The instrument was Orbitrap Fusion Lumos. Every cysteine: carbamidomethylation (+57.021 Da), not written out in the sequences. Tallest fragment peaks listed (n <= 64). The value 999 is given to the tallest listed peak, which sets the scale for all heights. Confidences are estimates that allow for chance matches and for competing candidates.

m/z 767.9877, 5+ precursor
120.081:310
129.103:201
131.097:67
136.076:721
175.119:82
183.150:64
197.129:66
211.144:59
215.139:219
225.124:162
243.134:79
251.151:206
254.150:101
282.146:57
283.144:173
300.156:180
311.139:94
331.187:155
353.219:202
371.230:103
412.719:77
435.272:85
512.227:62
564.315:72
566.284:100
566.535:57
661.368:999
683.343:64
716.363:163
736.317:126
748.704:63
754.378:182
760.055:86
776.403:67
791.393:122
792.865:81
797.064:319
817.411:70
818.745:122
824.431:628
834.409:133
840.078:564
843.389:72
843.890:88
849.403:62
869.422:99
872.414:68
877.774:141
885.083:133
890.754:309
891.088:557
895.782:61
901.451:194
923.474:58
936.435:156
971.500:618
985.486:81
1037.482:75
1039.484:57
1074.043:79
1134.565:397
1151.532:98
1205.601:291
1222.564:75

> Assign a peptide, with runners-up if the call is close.
LHSM[Oxidation]KEGIHAQQKEPM[Oxidation]IGVNQELAYFYPELFR
Conf.: almost certain, 99%

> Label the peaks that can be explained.
imm F 120.081
imm Y 136.076
y1 175.119
EL-CO internal 215.139
EL-H2O internal 225.124
EL internal 243.134
b2 251.151
EGI-H2O internal 282.146
YF-CO internal 283.144
EGI internal 300.156
YF internal 311.139
y5++ 331.187
y6++ 412.719
y3 435.272
y4 564.315
y5 661.368
b18+++ 683.343
b19+++ 716.363
b20+++ 754.378
b21+++ 797.064
b14++ 817.411
y6 824.431
b22+++ 840.078
b23+++ 877.774
b24+++ 901.451
y7 971.500
b19++ 1074.043
y8 1134.565
y9 1205.601

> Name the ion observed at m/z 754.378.
m/z 754.378 = b20+++; the first 20 residues (LHSMKEGIHAQQKEPMIGVN), charge 3+.

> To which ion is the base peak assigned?
The ion y5 accounts for m/z 661.368: the last 5 residues (PELFR), charge 1+.

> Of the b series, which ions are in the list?
b2, b14, b18, b19, b20, b21, b22, b23 and b24.